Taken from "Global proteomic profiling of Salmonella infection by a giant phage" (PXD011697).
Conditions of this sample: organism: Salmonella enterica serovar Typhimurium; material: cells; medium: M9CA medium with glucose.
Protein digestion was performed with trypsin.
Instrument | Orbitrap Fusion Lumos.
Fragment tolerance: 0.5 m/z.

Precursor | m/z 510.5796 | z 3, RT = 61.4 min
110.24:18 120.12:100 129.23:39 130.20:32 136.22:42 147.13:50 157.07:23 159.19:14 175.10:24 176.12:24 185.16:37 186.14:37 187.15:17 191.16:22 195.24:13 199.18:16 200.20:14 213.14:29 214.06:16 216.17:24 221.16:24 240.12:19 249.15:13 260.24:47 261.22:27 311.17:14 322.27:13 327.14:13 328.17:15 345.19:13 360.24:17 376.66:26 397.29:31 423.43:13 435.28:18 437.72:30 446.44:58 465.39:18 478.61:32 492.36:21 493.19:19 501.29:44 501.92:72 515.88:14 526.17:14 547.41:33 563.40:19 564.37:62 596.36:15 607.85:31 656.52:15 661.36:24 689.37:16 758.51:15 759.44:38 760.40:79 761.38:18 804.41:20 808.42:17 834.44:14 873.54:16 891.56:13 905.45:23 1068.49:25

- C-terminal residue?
  It is lysine (K).

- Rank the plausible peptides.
  * FTNVYTDYEHLK: very strong, 99%

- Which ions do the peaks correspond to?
  Imm-H 110.24
Imm-F 120.12
y1-H2O 129.23
Imm-Y 136.22
y1 147.13
y3(2+) 199.18
a2 221.16
b2 249.15
y2 260.24
b3-H2O or y5(2+) 345.19
y3 397.29
y4 526.17
y5 689.37
y6 804.41
y7 905.45
y8 1068.49

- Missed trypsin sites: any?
  There are none.

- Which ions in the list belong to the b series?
  b2.

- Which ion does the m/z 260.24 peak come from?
  The ion observed at m/z 260.24 is y2. It represents the last 2 residues (LK), charge 1+.